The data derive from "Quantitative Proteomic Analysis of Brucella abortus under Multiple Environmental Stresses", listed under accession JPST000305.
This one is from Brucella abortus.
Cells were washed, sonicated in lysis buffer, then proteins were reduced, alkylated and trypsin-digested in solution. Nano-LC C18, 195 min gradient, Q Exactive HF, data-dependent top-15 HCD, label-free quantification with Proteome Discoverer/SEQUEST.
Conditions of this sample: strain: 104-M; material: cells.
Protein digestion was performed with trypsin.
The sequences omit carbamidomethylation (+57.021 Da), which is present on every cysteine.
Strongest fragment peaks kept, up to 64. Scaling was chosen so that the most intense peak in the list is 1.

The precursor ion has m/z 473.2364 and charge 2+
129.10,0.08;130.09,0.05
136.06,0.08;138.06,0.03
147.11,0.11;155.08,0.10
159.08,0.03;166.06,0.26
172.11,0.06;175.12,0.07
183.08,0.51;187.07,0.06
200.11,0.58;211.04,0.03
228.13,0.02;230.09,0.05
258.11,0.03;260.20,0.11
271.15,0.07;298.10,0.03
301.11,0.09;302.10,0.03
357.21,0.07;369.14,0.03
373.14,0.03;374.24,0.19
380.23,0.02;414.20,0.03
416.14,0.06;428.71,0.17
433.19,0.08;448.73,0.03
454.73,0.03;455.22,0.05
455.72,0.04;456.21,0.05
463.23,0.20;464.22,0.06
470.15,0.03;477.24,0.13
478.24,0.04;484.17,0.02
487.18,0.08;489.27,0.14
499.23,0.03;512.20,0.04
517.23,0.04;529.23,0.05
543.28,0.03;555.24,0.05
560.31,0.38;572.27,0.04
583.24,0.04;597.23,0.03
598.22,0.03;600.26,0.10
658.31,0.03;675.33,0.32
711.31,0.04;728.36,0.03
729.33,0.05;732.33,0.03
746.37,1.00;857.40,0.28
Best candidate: AQADADNLK, probability 99%
Elemental formula: C38H64N12O16
Calculated monoisotopic mass: 944.4563 Da
Precursor error: +2.0 ppm
Cleavages seen: 7 of 8
Source protein: HlyD family secretion protein (BruAb2_0846, Q577E6)
Residues: 139-147
Residues the ladder does not order: A1-Q2
Marked peaks:
y(1)-H2O 129.10
y(1)-NH3 130.09
y(1) 147.11
int. AD-CO 159.08
a(2) 172.11
b(2)-NH3 183.08
int. AD 187.07
b(2) 200.11
int. NL 228.13
int. ADA 258.11
y(2) 260.20
int. ADN 301.11
int. DAD 302.10
y(3)-NH3 357.21
b(4)-NH3 369.14
int. ADAD 373.14
y(3) 374.24
int. ADNL 414.20
int. DADN 416.14
y(8)-H2O^2 428.71
y(4) 489.27
y(5)-NH3 543.28
y(5) 560.31
y(6)-NH3 658.31
y(6) 675.33
y(7)-H2O 728.36
y(7) 746.37
y(8)-NH3 857.40